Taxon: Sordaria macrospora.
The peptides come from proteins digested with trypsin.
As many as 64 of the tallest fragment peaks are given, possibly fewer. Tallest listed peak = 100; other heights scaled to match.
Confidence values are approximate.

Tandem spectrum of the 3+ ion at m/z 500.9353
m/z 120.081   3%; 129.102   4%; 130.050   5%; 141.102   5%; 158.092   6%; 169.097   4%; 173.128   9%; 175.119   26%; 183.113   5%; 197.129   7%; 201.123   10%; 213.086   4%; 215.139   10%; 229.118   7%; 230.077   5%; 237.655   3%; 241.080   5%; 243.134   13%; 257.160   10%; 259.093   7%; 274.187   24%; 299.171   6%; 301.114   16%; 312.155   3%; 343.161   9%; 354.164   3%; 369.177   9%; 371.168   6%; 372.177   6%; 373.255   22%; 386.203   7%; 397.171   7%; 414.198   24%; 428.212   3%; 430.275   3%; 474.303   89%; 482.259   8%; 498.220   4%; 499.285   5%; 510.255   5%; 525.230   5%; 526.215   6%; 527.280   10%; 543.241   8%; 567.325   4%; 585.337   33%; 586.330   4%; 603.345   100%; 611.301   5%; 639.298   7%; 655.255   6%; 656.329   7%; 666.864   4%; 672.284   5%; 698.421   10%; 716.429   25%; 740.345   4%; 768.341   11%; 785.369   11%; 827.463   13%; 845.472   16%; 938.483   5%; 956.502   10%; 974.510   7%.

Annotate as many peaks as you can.
158.092 is y1-17 | 175.119 is y1 | 201.123 is a2 | 215.139 is LE-28 internal | 229.118 is b2 | 230.077 is DN internal | 237.655 is y4^2 | 241.080 is EE-18 internal | 243.134 is LE internal | 257.160 is y2-17 | 259.093 is EE internal | 274.187 is y2 | 299.171 is NAL internal | 301.114 is DNA internal | 343.161 is b3 | 354.164 is LEE-18 internal | 372.177 is LEE internal | 373.255 is y3 | 386.203 is a4 | 397.171 is b4-17 | 414.198 is b4 | 428.212 is NALE internal | 474.303 is y4 | 499.285 is a5 | 510.255 is b5-17 | 527.280 is b5 | 585.337 is y5-18 | 603.345 is y5 | 639.298 is b6-17 | 656.329 is b6 | 698.421 is y6-18 | 716.429 is y6 | 768.341 is b7-17 | 785.369 is b7 | 827.463 is y7-18 | 845.472 is y7 | 956.502 is y8-18 | 974.510 is y8

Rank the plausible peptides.
LDNALEELETVVR - confident, 99%